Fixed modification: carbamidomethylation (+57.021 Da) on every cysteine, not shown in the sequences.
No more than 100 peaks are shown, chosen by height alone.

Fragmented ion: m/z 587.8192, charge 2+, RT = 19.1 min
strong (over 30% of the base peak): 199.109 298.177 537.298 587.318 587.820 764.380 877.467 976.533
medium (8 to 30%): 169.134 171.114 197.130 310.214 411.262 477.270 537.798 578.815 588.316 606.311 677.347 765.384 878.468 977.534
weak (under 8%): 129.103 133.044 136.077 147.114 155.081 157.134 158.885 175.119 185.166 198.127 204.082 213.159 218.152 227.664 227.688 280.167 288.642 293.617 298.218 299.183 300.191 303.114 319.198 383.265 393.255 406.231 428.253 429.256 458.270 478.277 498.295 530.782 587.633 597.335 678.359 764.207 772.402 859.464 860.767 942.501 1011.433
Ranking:
* TPVLSAEASTAK (confidence 99%)
Elemental formula: C50H87N13O19
Monoisotopic mass: 1173.6241 Da
Precursor mass error: -0.2 ppm
Share of listed intensity explained: 80%
Bonds covered: 11 of 11
From protein: Tenascin (TNC, P24821)
Taxon: Homo sapiens
Order not shown by the fragments: none
Fragment annotation:
129.103 y1-H2O
147.114 y1
169.134 internal PV-CO
171.114 a2
185.166 internal VL-CO
197.130 internal PV
199.109 b2
213.159 internal VL
218.152 y2
280.167 b3-H2O
298.177 b3
299.183 b3+i
300.191 internal VLS
310.214 internal PVL
319.198 y3
383.265 a4
393.255 b4-H2O
406.231 y4
411.262 b4
477.270 y5
478.277 y5+i
498.295 b5
537.298 y11(2+)
537.798 y11(2+)+i
578.815 p-H2O(2+)
587.820 p(2+)
606.311 y6
677.347 y7
764.380 y8
765.384 y8+i
859.464 y9-H2O
877.467 y9
878.468 y9+i
976.533 y10
977.534 y10+i

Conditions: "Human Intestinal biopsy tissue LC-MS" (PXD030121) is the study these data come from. Material from Homo sapiens was analysed. Proteomic analysis of colon biopsy tissue from ulcerative colitis patients, comparing responders and non-responders to infliximab, and severe versus mild disease without infliximab history. The aim is to identify candidate drug targets and predictors of non-response to infliximab. Recorded for this sample: material: colon biopsy tissue; clinical group: severe ulcerative colitis; treatment: none (no infliximab history). For digestion, trypsin was used. Acquisition: HCD on Orbitrap Exploris 480.